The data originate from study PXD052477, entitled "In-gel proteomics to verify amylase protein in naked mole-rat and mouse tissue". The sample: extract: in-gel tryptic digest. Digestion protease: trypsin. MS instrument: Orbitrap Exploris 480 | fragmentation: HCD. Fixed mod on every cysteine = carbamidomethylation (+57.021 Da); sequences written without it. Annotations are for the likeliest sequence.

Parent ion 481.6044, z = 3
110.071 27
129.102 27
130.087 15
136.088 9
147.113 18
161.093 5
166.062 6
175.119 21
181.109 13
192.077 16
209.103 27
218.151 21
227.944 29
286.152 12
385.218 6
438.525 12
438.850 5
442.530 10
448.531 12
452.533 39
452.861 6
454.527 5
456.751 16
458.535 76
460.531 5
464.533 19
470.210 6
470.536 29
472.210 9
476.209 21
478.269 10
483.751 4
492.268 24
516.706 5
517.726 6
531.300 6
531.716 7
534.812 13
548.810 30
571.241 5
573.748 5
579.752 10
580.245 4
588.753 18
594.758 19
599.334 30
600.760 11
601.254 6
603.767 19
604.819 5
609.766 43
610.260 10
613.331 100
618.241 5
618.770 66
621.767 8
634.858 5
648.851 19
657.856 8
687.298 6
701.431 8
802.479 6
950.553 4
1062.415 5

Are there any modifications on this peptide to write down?
The answer is no.

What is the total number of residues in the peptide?
Peptide length = 12 residues.

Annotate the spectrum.
  147.113 y1
  218.151 y2
  385.218 b3
  456.751 b7++
  492.268 b8++
  548.810 b9++
  613.331 b10++
  648.851 b11++
  129.102 y1-H2O
  130.087 y1-NH3
  483.751 b8-NH3++
  604.819 b10-NH3++

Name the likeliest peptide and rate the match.
RLDRLEEALEAK
Conf.: 99%
Competing matches: n/a